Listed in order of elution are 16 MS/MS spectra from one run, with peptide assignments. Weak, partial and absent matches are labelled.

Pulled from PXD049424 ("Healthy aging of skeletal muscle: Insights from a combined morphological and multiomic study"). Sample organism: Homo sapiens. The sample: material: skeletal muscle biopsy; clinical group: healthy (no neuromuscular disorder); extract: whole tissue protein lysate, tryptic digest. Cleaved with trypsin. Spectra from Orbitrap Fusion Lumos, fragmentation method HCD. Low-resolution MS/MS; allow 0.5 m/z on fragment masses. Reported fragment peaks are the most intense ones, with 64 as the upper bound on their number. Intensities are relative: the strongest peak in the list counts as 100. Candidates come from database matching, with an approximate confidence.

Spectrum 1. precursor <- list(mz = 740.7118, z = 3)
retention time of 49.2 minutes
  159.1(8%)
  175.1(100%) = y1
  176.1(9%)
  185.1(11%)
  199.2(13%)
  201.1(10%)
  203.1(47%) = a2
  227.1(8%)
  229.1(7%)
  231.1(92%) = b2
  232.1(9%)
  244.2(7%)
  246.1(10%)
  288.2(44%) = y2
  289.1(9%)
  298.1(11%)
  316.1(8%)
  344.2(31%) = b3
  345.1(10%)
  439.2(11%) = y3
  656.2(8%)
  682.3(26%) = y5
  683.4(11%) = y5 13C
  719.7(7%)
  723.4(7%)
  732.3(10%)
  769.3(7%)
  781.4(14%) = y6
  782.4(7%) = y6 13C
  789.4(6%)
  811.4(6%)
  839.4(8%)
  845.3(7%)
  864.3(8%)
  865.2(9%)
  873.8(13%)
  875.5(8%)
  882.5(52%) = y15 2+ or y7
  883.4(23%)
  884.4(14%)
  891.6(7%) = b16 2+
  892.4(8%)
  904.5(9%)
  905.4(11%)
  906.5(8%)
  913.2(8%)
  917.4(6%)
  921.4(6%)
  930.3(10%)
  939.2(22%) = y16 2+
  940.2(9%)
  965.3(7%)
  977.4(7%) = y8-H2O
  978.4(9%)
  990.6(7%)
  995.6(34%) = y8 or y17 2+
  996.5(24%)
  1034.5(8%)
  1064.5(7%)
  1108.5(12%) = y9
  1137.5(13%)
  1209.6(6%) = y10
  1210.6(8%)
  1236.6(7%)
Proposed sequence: TEIISTDNHTLLTVKDC[Trioxidation]IR
Confidence: 90%
Modified residues: trioxidation on C17 | Monoisotopic mass: 2219.1104 Da | Cleavages seen: 9 of 18 | From protein: Titin (TTN, Q8WZ42)

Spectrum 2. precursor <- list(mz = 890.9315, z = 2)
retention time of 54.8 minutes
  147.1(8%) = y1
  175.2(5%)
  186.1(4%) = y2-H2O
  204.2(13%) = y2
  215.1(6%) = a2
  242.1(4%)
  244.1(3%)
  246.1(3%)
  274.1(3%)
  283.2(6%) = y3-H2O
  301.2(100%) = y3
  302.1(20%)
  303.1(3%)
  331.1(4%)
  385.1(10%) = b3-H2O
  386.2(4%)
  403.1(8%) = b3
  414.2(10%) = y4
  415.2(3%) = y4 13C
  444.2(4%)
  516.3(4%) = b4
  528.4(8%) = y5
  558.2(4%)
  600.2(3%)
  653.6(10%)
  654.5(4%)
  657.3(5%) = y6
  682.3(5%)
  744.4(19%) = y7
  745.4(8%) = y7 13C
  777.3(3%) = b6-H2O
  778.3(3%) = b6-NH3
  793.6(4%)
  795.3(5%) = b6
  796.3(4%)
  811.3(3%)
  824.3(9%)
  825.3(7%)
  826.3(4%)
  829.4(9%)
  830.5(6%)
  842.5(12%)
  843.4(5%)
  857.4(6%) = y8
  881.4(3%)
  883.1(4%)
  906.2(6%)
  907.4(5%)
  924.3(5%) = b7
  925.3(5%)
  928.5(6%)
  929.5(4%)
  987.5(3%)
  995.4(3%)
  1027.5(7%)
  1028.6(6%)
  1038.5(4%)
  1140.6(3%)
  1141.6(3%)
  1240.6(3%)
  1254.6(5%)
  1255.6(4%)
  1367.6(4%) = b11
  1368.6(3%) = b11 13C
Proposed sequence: EIC[Carbamidomethyl]LKC[Trioxidation]EISENIPGK
Confidence: 90%
Modified residues: carbamidomethylation on C3 and trioxidation on C6 | Monoisotopic mass: 1779.8383 Da | Cleavages seen: 11 of 14 | From protein: Myosin-binding protein C, slow-type (MYBPC1, Q00872)

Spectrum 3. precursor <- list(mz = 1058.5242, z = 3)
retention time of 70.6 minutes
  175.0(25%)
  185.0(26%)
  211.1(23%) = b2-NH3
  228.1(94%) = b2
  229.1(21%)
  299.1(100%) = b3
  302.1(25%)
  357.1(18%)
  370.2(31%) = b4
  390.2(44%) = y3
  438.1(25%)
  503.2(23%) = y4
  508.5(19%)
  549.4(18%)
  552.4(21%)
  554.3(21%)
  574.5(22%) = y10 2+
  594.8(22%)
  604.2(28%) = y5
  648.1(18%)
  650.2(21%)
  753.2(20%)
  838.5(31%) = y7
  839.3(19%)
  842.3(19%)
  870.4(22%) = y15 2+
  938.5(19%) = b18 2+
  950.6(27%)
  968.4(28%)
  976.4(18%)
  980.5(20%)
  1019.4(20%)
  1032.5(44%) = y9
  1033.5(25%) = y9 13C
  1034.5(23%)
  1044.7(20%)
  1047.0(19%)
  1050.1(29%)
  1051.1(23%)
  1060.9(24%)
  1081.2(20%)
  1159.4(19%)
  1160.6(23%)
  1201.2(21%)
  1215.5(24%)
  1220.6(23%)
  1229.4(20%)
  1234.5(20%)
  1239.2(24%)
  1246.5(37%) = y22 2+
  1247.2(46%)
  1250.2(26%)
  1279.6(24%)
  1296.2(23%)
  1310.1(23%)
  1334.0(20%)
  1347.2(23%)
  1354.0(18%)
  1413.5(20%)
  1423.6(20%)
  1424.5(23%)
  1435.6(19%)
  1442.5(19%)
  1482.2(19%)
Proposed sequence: VQAALTVPSHPYGITLLNC[Trioxidation]DGHSM[Oxidation]TLGWK
Confidence: 35%

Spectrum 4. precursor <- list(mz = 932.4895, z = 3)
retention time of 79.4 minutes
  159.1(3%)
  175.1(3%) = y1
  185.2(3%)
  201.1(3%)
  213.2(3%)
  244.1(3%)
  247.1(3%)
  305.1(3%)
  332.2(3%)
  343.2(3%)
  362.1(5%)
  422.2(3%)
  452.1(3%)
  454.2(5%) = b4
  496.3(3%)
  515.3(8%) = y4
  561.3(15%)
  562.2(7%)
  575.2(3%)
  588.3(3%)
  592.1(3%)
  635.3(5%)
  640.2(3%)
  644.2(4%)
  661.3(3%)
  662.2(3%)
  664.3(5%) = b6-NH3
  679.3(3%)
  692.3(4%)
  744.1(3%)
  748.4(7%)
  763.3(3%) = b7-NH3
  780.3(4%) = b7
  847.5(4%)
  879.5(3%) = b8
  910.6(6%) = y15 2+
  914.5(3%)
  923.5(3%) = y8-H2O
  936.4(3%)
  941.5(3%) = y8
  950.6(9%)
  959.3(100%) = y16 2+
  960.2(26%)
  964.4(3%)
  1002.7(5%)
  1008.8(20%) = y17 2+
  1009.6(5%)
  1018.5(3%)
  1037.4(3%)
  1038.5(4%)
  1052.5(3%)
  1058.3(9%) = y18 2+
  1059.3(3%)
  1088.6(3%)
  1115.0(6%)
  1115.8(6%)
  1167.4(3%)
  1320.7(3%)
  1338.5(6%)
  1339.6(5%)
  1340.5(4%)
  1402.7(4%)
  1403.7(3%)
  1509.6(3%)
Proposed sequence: TSC[Trioxidation]NLNVVPPHVEFLRPLTDLQVR
Confidence: 35%

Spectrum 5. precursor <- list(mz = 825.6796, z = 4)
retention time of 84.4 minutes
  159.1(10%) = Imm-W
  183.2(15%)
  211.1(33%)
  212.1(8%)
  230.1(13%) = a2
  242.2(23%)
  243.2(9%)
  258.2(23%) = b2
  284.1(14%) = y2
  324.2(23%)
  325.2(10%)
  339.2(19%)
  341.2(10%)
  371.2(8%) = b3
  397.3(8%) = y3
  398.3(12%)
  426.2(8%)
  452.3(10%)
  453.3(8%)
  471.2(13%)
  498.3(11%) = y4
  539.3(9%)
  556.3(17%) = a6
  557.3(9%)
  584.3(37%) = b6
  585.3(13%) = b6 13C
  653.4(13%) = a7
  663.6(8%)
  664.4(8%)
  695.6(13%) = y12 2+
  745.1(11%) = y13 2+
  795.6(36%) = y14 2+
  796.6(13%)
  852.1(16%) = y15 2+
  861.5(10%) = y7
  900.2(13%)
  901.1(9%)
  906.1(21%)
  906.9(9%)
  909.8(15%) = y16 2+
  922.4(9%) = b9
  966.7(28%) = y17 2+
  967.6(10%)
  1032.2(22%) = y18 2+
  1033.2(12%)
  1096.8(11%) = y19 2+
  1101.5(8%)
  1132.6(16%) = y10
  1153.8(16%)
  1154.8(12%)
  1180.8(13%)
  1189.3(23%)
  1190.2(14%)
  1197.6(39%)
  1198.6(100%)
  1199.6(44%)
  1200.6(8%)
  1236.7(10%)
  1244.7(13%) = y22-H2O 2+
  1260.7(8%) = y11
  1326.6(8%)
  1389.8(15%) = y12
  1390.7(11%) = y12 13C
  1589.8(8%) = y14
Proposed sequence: WALGGVPLQAN[Deamidated]EMNDITVEQGTLHLLTLHK
Confidence: 25%
Other contenders: WALGGVPLQANEMNDITVEQGTLHLLTLHK selected as M+1 (25%); WALGGVPLQANEMN[Deamidated]DITVEQGTLHLLTLHK (25%); WALGGVPLQ[Deamidated]ANEMNDITVEQGTLHLLTLHK (20%)
From protein: Obscurin (OBSCN, Q5VST9)

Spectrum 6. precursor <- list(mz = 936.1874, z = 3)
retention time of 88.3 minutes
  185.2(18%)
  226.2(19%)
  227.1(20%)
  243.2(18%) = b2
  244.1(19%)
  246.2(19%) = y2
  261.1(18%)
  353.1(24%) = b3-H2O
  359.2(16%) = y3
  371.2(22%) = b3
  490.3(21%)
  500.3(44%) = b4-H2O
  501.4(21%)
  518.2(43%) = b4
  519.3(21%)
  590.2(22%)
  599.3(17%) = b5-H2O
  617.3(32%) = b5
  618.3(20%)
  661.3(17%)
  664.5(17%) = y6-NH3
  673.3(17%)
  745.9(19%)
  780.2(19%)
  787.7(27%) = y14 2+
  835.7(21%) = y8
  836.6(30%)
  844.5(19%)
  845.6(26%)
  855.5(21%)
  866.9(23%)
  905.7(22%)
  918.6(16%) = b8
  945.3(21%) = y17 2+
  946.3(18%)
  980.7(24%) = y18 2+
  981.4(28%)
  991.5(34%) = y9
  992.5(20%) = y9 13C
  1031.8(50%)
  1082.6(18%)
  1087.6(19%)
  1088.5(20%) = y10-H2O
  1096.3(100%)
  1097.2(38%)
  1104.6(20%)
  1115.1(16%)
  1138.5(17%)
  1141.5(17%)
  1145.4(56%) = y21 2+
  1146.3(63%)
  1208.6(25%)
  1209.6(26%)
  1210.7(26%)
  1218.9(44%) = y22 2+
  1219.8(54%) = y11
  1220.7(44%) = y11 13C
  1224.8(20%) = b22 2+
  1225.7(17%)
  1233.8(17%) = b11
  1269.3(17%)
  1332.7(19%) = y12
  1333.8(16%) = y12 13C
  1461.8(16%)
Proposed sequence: [Formyl]-VDKFVETASIDIQIIDRPGPPQIVK
Confidence: 85%
Modified residues: formylation on the N-terminus | Monoisotopic mass: 2805.5276 Da | Cleavages seen: 13 of 24 | From protein: Myosin-binding protein C, slow-type (MYBPC1, Q00872)

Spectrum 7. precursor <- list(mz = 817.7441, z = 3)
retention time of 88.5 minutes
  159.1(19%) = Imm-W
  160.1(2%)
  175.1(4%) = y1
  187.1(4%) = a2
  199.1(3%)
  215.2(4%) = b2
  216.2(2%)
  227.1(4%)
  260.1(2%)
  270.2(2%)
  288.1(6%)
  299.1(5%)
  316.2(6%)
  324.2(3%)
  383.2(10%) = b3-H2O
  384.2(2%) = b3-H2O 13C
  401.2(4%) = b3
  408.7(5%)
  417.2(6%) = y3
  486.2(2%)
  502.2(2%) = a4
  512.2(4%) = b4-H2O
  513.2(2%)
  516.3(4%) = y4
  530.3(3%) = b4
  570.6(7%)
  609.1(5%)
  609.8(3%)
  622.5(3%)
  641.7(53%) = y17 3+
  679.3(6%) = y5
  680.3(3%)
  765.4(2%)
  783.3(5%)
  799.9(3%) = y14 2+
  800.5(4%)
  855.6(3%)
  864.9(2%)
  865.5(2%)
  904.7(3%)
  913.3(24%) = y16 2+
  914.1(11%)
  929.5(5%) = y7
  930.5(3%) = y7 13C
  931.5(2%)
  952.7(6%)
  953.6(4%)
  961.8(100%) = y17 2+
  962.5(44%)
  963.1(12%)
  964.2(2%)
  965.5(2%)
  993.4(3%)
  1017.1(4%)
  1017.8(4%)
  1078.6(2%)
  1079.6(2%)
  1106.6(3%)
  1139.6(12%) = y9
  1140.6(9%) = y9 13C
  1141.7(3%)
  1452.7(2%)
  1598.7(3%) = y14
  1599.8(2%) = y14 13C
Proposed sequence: LTWEPPEFD[Dehydrated]GGTPILHYVLER
Confidence: 60%
Other contenders: LTWEPPEFDGGT[Dehydrated]PILHYVLER (15%); LTWEPPE[Dehydrated]FDGGTPILHYVLER (5%)
The doubt is over which residue is modified.
From protein: Titin (TTN, Q8WZ42)

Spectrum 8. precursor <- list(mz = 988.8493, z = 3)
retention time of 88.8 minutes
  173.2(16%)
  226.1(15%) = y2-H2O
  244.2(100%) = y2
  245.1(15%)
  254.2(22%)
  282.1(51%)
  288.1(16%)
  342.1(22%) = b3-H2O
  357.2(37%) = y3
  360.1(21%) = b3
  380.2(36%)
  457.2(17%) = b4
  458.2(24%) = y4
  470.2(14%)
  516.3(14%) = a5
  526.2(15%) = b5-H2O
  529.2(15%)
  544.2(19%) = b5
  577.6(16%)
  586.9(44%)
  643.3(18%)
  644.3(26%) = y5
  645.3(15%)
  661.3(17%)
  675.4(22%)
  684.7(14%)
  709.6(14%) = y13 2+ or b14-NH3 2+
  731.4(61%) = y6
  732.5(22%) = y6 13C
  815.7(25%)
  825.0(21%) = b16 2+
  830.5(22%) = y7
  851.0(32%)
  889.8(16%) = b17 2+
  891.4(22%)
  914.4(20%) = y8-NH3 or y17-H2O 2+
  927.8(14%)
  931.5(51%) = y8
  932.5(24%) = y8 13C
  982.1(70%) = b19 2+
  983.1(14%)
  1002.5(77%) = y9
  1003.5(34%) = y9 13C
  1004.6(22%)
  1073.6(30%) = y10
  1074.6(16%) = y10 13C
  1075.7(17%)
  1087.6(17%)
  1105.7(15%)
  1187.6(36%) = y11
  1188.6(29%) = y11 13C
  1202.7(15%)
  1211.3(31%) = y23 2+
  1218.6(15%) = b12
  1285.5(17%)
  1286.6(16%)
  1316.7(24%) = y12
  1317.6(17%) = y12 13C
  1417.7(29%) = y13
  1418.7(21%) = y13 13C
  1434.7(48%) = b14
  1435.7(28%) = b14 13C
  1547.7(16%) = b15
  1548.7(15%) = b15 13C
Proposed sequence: [Formyl]-FSPPSPPGKPVVTDITENAATVSWTLPK
Confidence: 60%
Other contenders: FS[Formyl]PPSPPGKPVVTDITENAATVSWTLPK (20%)
The doubt is over which residue is modified.

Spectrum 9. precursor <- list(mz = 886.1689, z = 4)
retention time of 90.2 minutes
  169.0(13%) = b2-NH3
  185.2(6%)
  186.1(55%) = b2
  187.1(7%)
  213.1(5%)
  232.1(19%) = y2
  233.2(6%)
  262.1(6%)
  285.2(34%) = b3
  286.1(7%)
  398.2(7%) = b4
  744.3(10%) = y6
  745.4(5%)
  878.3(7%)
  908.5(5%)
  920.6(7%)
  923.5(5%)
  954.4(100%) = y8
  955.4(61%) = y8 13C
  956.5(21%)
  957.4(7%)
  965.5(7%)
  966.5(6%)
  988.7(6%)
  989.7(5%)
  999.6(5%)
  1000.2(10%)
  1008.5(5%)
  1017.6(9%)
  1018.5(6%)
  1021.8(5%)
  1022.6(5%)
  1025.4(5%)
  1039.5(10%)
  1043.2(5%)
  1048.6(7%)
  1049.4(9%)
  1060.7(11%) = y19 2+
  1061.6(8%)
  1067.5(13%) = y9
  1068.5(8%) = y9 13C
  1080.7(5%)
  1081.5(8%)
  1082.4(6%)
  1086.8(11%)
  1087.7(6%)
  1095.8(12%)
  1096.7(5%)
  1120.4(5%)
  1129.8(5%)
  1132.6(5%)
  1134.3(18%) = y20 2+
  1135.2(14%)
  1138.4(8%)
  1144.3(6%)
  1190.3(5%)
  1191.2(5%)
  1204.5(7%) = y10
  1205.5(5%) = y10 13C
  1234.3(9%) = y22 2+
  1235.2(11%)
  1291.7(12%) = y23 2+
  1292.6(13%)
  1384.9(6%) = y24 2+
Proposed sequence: GQVLFNNWDSIFSGHGGQFNMHIPIYSFDGR selected as M+1
Confidence: 65%
Other contenders: GQVLFNNWDSIFSGHGGQFN[Deamidated]MHIPIYSFDGR (10%); GQVLFNNWDSIFSGHGGQ[Deamidated]FNMHIPIYSFDGR (5%)
From protein: Collagen alpha-1(XV) chain (COL15A1, P39059)

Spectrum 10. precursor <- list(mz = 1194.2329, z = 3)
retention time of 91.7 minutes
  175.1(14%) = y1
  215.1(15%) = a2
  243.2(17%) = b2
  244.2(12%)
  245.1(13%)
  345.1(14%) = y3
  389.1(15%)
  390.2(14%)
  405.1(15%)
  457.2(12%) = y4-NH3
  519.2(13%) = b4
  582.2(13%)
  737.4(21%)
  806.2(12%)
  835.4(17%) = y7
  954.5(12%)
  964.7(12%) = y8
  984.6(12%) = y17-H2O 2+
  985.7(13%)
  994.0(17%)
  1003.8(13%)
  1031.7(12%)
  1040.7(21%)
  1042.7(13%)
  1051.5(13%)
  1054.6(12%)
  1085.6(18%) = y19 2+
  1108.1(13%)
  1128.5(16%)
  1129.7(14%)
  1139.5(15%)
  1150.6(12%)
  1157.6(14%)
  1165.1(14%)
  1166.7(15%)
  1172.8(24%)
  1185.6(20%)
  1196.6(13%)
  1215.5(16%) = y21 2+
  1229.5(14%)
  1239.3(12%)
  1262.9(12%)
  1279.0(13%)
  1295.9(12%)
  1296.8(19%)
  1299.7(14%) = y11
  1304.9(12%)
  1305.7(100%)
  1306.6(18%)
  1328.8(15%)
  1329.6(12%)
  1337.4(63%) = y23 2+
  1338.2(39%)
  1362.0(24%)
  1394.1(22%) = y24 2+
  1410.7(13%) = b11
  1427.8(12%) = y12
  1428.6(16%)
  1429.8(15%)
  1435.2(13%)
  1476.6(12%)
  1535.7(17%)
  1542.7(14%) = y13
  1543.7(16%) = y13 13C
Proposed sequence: IEFEQFLPM[Oxidation]MQAISNNKDQATYEDFVEGLR selected as M+1
Confidence: 50%
Other contenders: IEFEQFLPM[Oxidation]MQAISNNKDQ[Deamidated]ATYEDFVEGLR (10%); IEFEQFLPM[Oxidation]MQAISNN[Deamidated]KDQATYEDFVEGLR (5%); IEFEQFLPM[Oxidation]MQAISN[Deamidated]NKDQATYEDFVEGLR (5%)

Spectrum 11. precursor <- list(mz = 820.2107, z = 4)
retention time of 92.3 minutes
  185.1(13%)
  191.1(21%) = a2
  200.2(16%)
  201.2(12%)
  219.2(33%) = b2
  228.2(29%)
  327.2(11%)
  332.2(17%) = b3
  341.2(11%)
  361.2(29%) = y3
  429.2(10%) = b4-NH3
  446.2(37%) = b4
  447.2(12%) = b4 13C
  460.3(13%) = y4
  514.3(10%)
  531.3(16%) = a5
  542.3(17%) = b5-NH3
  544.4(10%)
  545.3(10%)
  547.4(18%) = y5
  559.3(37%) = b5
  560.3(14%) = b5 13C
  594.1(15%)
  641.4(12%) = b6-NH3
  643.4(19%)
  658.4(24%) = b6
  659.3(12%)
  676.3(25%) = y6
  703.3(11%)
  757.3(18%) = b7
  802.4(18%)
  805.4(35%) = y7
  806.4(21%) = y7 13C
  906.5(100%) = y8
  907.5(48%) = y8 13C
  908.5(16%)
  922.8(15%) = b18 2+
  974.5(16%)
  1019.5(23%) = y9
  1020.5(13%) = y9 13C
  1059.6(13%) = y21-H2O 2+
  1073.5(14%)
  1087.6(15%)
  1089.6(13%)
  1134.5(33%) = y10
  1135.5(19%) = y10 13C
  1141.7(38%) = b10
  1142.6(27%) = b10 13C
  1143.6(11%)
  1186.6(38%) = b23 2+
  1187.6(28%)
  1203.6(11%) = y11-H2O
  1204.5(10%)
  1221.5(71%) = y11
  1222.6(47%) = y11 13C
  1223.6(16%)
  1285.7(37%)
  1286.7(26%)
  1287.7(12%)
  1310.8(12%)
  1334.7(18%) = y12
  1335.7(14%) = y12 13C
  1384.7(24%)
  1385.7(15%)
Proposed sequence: AFINIVVLDRPGPPTGPVVISDITEESVTLK selected as M+1
Confidence: 90%
Modified residues: none | Monoisotopic mass: 3275.8017 Da | Cleavages seen: 18 of 30 | From protein: Titin (TTN, Q8WZ42)

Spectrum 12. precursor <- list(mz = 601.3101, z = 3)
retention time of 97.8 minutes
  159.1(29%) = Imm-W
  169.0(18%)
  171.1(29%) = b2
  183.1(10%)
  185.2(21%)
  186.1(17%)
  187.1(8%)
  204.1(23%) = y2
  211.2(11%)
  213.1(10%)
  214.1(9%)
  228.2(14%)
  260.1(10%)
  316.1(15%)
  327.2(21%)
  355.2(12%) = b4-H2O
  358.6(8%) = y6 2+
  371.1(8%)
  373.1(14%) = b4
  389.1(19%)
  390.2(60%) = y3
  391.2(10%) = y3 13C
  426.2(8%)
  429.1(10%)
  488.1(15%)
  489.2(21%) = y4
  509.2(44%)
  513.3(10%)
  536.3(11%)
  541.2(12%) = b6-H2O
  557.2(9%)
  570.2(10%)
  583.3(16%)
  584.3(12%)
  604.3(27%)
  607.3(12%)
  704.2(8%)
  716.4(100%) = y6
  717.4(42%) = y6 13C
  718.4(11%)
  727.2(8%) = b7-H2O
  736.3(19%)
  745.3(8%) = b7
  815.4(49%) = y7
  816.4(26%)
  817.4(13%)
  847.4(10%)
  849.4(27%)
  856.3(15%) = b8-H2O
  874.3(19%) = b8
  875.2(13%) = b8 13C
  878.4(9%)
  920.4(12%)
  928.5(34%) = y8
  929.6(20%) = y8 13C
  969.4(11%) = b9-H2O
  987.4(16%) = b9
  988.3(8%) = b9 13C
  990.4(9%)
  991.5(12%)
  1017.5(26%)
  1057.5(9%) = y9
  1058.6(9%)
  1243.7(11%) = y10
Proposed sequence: GLSDGEWQ[Deamidated]LVLNVWGK
Confidence: 90%
Other contenders: GLSDGEWQLVLN[Deamidated]VWGK (5%)
The doubt is over which residue is modified.
Modified residues: deamidation on Q8 | Monoisotopic mass: 1800.9046 Da | Cleavages seen: 10 of 15 | From protein: Myoglobin (MB, P02144)

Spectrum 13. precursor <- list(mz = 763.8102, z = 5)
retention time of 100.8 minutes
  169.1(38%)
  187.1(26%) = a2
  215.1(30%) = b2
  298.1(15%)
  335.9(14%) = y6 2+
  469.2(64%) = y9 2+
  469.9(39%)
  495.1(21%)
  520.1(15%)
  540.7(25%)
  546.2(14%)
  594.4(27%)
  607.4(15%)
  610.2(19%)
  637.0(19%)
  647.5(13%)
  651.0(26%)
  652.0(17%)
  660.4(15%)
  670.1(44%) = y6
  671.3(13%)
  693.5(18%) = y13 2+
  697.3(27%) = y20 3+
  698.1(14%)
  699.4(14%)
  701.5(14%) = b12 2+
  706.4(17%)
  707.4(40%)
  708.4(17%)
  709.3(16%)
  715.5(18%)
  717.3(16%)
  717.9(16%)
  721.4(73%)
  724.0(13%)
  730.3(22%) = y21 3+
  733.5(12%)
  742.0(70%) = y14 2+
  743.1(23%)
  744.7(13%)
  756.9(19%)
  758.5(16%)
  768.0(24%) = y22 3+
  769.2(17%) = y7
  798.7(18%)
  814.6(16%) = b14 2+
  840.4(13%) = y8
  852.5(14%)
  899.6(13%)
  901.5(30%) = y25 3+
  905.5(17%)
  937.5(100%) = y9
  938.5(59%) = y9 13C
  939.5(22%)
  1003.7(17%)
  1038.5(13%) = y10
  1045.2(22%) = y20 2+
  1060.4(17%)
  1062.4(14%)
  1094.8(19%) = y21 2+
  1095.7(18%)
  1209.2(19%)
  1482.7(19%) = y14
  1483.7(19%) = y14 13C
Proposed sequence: VDPVNFKLLSHC[Trioxidation]LLVTLAAHLPAEFTPAVHASLDK
Confidence: 80%

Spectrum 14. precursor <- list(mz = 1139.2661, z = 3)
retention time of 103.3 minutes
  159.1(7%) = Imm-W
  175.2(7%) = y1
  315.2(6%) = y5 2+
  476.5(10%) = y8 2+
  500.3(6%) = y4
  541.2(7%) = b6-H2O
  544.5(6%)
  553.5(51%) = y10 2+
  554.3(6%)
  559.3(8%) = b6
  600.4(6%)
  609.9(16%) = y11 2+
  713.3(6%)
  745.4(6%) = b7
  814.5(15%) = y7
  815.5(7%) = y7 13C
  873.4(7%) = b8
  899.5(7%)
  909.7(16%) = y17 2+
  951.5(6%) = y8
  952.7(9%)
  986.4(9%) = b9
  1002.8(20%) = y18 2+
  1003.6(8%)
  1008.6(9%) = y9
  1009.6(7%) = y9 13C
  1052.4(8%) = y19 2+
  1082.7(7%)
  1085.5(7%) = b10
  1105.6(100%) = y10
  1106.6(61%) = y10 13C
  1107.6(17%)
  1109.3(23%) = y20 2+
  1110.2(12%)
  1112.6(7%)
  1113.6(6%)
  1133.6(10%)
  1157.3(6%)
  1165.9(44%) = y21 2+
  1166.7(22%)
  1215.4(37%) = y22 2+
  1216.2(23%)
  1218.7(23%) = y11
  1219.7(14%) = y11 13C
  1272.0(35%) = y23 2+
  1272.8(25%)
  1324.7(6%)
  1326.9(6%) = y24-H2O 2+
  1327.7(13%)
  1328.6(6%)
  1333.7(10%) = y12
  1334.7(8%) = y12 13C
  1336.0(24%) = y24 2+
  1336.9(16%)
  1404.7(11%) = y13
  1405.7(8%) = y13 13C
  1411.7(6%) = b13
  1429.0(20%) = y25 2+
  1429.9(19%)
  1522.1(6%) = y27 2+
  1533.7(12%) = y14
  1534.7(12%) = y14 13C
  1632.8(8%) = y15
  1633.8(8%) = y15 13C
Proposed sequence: GLSDGEWQLVLNVWGKVEADIPGHGQEVLIR selected as M+1
Confidence: 90%
Modified residues: none | Monoisotopic mass: 3413.7732 Da | Cleavages seen: 22 of 30 | From protein: Myoglobin (MB, P02144)

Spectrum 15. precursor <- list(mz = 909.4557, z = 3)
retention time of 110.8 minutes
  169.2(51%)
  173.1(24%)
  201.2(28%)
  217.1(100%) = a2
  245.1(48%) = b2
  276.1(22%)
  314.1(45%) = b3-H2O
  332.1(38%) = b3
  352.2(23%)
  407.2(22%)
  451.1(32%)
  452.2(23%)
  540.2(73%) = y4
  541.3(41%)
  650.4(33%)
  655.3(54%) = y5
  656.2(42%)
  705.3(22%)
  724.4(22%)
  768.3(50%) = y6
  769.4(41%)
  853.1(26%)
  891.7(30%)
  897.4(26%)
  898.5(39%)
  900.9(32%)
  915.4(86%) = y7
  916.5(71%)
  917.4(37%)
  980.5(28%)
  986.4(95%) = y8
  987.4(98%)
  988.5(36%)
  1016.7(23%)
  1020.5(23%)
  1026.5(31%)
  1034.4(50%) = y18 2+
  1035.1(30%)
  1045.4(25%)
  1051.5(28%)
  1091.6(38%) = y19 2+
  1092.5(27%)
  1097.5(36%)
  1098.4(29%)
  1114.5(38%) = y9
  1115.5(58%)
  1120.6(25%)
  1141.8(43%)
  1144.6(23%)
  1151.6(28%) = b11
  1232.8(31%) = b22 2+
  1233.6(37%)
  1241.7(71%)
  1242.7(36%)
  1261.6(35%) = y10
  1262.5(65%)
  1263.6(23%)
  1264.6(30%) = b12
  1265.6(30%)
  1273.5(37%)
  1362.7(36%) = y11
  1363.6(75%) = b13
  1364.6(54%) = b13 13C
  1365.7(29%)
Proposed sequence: IMSLVDPNHSGLVTFQAFIDFMSR selected as M+1
Confidence: 90%
Modified residues: none | Monoisotopic mass: 2724.3404 Da | Cleavages seen: 15 of 23 | From protein: Alpha-actinin-4 (ACTN4, O43707)

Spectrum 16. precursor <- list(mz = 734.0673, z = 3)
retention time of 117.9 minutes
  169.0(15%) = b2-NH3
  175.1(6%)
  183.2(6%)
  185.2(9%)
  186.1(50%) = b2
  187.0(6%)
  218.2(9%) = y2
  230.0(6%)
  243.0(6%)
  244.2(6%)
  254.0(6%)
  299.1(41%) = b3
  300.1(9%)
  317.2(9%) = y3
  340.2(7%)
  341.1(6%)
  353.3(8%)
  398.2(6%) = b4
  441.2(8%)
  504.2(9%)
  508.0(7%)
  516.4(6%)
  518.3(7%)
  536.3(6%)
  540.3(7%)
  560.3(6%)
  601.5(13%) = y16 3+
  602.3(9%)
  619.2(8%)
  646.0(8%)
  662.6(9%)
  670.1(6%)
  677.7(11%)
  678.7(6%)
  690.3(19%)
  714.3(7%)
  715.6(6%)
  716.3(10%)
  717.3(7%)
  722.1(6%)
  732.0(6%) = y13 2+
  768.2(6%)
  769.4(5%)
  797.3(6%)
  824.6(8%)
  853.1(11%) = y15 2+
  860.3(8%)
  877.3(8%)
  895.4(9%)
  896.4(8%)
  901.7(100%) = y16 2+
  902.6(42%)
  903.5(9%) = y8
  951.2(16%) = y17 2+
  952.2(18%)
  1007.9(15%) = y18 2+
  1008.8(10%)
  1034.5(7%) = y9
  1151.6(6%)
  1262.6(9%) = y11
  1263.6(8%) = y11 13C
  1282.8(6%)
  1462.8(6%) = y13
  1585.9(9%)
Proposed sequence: GQLVPLETVLDMLRDAMVAK selected as M+1
Confidence: 90%
Modified residues: none | Monoisotopic mass: 2198.1803 Da | Cleavages seen: 10 of 19 | From protein: Adenylate kinase isoenzyme 1 (AK1, P00568)